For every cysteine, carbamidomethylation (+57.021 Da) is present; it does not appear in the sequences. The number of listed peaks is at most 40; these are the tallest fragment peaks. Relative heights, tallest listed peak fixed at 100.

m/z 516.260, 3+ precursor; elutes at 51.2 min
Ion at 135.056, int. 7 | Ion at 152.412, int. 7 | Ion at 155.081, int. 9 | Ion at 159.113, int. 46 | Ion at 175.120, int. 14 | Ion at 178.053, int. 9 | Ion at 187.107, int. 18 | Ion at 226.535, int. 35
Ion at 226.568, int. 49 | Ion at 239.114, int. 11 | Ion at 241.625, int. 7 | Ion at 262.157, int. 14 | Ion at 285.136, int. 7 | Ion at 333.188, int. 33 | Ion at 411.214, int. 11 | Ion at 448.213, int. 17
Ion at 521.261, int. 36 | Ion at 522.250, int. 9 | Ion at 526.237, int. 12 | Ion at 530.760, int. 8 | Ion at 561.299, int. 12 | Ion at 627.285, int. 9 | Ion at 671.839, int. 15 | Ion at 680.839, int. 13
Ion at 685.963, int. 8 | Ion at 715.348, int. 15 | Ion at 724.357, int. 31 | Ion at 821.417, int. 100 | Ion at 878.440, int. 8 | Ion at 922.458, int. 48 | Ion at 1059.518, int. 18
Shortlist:
1) VSGPFHTPYLDSAR (prob. 0.99)
Modifications: none; Calculated mass: 1545.7576 Da; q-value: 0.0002; From protein: Malonyl CoA-acyl carrier protein transacylase (SAMN02745226_00609, A0A1M7S711); Position in protein: 188-201; Neutral mass: 1545.758 Da
Fragment ions: 155.08 -> internal GP, 159.11 -> a2, 175.12 -> y1, 187.11 -> b2, 239.11 -> internal HT, 285.14 -> internal FH, 333.19 -> y3, 411.21 -> y7^2, 448.21 -> y4, 521.26 -> y9-H2O^2, 561.30 -> y5, 671.84 -> y12-H2O^2, 680.84 -> y12^2, 715.35 -> y13-H2O^2, 724.36 -> y6, 821.42 -> y7, 922.46 -> y8, 1059.52 -> y9

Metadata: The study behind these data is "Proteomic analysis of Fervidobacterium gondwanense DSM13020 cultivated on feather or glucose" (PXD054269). Organism of origin: Fervidobacterium gondwanense DSM 13020. Proteolytic enzyme: trypsin. Acquisition was done on Orbitrap Exploris 480.